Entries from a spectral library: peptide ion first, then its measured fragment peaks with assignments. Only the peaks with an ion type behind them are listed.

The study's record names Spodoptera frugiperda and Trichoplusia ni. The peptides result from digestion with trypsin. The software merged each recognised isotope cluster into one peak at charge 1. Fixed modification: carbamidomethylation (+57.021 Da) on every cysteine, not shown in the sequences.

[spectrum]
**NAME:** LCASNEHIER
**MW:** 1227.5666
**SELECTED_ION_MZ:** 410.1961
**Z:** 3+
m/z (Th),Abundance [%],Ion
133.043,30.0,imm C(cam)
175.119,84.0,y1
304.163,59.5,y2
333.177,19.4,y5-H2O^2+
417.248,59.9,y3
442.714,26.5,y7^2+
478.237,28.2,y8^2+
554.307,63.8,y4
683.342,24.5,y5
884.425,100.0,y7
How sure: confident

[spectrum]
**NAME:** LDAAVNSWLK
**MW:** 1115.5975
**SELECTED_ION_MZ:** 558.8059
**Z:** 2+
m/z (Th),Abundance [%],Ion
129.102,7.3,y1-H2O
130.086,6.4,y1-NH3
147.113,7.6,y1
159.091,26.5,imm W
201.123,33.4,a2
202.083,6.8,int. NS
229.118,54.6,b2
260.195,9.9,y2
300.157,22.9,b3
533.312,9.3,y4
647.350,37.4,y5
746.422,32.2,y6
817.469,51.9,y7
888.492,100.0,y8
1003.522,72.7,y9
How sure: confident

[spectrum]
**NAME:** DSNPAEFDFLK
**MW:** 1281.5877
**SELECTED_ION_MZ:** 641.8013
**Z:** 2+
m/z (Th),Abundance [%],Ion
120.080,2.7,imm F
129.102,1.4,y1-H2O
130.086,1.4,y1-NH3
141.102,3.1,int. PA-CO
147.113,5.8,y1
169.097,2.9,int. PA
175.072,5.9,a2
184.071,1.2,int. SN-H2O
185.055,4.1,b2-H2O
202.083,1.3,int. SN
203.066,4.2,b2
212.103,2.3,int. NP
260.196,1.3,y2
298.141,4.6,int. PAE
299.099,5.2,b3-H2O
317.109,2.7,b3
407.266,7.3,y3
410.172,1.4,int. FDF
414.166,1.1,b4
445.210,2.7,int. PAEF
522.294,5.4,y4
560.235,8.3,int. PAEFD
669.364,14.4,y5
707.307,4.2,int. PAEFDF
780.393,3.2,y6-H2O
798.406,18.4,y6
869.443,20.6,y7
948.487,1.2,y8-H2O
966.494,100.0,y8
1080.540,2.4,y9
How sure: confident